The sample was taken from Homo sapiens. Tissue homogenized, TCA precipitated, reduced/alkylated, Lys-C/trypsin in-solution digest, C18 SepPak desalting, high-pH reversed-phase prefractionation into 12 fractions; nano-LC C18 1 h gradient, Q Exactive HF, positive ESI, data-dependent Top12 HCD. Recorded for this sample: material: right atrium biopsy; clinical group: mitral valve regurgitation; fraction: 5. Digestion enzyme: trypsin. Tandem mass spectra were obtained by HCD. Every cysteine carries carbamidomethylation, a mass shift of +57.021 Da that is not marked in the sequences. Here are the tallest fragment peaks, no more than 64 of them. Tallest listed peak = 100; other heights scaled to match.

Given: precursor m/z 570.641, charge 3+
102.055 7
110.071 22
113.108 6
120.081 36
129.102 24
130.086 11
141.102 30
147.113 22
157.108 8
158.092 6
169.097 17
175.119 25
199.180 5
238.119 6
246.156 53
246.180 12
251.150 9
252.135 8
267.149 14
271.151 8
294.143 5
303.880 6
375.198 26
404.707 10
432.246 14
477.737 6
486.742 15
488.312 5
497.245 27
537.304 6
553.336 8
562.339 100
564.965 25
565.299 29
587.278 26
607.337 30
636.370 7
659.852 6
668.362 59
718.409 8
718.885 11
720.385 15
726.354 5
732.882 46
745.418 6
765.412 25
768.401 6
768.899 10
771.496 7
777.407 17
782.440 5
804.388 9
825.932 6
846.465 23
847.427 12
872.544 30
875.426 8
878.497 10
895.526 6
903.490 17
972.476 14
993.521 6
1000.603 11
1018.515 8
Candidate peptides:
#1 RNPEPLRFLPDEAR [0.99]
Modifications: none; Molecular formula: C75H120N24O22; Monoisotopic mass: 1708.9009 Da; Share of listed intensity explained: 50%; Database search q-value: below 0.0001; Observed mass: 1708.901 Da; Order not shown by the fragments: P3-E4, P5-R7, F8-L9, P10-D11
Fragment annotation: 668.362 b11(2+); 246.156 y2; 732.882 b12(2+); 120.081 Imm-F; 607.337 y10(2+); 565.299 prec-NH3(3+) iso1; 497.245 b4; 587.278 y5; 375.198 y3; 564.965 prec-NH3(3+); 175.119 y1; 846.465 b7-NH3; 777.407 y13(2+); 720.385 y12(2+); 432.246 b7(2+); 847.427 y7; 768.899 y13-NH3(2+); 271.151 b2; 157.108 y1-H2O; 102.055 Imm-E; 768.401 b13(2+); 659.852 b11-NH3(2+); 993.521 b8-NH3; 158.092 y1-NH3; 294.143 y5(2+)